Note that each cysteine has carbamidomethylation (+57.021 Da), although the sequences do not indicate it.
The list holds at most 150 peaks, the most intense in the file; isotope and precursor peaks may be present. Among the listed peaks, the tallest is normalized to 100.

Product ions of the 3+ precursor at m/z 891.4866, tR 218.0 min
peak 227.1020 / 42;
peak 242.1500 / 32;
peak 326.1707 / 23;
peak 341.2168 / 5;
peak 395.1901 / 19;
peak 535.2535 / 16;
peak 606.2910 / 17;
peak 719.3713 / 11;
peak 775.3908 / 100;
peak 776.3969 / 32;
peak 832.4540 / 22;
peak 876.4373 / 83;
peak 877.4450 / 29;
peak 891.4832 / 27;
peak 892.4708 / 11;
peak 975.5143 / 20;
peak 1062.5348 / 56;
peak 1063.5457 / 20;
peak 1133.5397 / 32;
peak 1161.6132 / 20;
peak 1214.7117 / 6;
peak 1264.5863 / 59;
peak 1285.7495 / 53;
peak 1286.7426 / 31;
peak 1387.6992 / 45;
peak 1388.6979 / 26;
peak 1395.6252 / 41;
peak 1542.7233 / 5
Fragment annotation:
775.3908	y7
876.4373	y8
1062.5348	y10
1285.7495	b13
1387.6992	y13
227.1020	internal PE
776.3969	y7+i
1286.7426	b13+i
877.4450	y8+i
891.4832	precursor³⁺
1388.6979	y13+i
326.1707	internal PEV
1063.5457	y10+i
975.5143	y9
1161.6132	y11
1214.7117	b12
341.2168	b4
Suggested sequence: LGVAIGDKLTFVAPEVSVTPAGMFPR
Est. probability: 90%
Formula: C123H198N30O34S; Explained intensity: 70%; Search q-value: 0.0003; Source protein: LolC (lolC, Q88KY5); Protein positions: 157-182; Organism: Pseudomonas putida; Observed mass: 2671.438 Da
Likely co-fragmented peptide: AVAFMMDDALLAGEMAK (2+, m/z 892.42): b3 242.1500, y5 535.2535, y6 606.2910, y7 719.3713, y8 832.4540, y12 1264.5863, y13 1395.6252

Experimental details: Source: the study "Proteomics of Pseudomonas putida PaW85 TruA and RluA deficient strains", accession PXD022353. The material is from Pseudomonas putida KT2440. The sample: strain: PaW85 (KT2440 isogenic); material: whole cells; genotype: rluA deletion; medium: M9 glucose + casamino acids; time: mid-log phase. Proteolysis: trypsin. MS/MS acquired on LTQ Orbitrap XL.